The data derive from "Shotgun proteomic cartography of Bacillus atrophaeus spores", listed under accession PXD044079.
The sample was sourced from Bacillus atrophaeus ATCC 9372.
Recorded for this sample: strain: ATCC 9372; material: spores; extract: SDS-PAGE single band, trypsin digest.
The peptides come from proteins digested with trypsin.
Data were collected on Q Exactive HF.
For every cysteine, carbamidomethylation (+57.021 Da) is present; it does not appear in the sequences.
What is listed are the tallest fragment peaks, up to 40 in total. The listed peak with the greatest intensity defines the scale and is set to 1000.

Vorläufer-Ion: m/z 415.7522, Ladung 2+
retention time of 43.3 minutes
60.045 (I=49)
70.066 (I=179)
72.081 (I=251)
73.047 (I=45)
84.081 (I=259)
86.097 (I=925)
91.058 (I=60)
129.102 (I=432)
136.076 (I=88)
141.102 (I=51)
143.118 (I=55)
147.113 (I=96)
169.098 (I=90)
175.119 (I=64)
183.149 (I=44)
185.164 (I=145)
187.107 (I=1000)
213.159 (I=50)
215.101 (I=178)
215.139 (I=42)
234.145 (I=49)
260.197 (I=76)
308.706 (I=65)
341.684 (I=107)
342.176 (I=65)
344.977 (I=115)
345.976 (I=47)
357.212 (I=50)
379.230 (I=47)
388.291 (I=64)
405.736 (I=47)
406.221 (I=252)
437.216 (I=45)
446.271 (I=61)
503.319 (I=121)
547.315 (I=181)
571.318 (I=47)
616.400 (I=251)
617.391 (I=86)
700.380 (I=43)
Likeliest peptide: DVIDKLK
Chance of being right: 99%
Molecular formula: C37H67N9O12; Precursor error: -1.3 ppm; Explained intensity: 67%; Protein match: Small ribosomal subunit protein uS13 (rpsM, A0ABM5M3P9); Residues: 58-64; Protein's organism: Bacillus atrophaeus; Measured neutral mass: 829.490 Da
Marked peaks: {"imm V": 72.081, "imm K-NH3": 84.081, "imm L/I": 86.097, "y1-H2O": 129.102, "y1": 147.113, "int. VI-CO": 185.164, "a2": 187.107, "int. VI": 213.159, "b2": 215.101, "y2": 260.197, "y5++": 308.706, "int. IDK": 357.212, "y3": 388.291, "y4": 503.319, "y5": 616.400}